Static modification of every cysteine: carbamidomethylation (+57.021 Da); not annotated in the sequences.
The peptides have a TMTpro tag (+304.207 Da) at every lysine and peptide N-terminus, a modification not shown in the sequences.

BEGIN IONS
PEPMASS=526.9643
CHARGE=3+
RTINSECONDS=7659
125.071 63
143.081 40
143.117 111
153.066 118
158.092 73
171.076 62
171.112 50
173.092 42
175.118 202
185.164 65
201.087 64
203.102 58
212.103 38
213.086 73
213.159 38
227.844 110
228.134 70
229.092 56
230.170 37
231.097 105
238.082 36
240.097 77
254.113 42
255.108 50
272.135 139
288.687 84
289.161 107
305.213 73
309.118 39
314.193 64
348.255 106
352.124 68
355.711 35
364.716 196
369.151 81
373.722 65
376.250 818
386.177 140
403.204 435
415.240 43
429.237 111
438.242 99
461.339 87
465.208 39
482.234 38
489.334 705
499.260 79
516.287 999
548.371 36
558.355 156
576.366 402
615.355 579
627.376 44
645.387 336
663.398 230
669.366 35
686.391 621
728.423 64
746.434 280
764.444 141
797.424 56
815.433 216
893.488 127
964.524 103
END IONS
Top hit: AISSTEAVLNNR (confidence 99%)
Chemical formula: C60[13C]7H116N18[15N]2O23 | Monoisotopic mass: 1577.8698 Da | Precursor error: +0.8 ppm | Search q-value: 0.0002 | Measured neutral mass: 1577.871 Da | Residues the ladder does not order: none
Peak annotations: 143.117: int AV-CO, 158.092: y1-NH3, 171.112: int AV, 173.092: int EA-CO, 175.118: y1, 185.164: int VL-CO, 201.087: int EA, 203.102: int TE-CO, 213.086: int TE-H2O, 213.159: int VL, 228.134: int LN, 229.092: int NN, 231.097: int TE, 272.135: y2-NH3, 289.161: y2, 305.213: tag ion, 348.255: a1, 376.250: b1, 386.177: y3-NH3, 403.204: y3, 461.339: a2, 489.334: b2, 499.260: y4-NH3, 516.287: y4, 548.371: a3, 558.355: b3-H2O, 576.366: b3, 615.355: y5, 645.387: b4-H2O, 663.398: b4, 669.366: y6-NH3, 686.391: y6, 746.434: b5-H2O, 764.444: b5, 797.424: y7-H2O, 815.433: y7, 893.488: b6, 964.524: b7

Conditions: In terms of species, the sample is from Homo sapiens. Sample conditions: method: TMTpro 18-plex, Orbitrap HCD MS2. Protein digestion was performed with trypsin. Frag. method: HCD.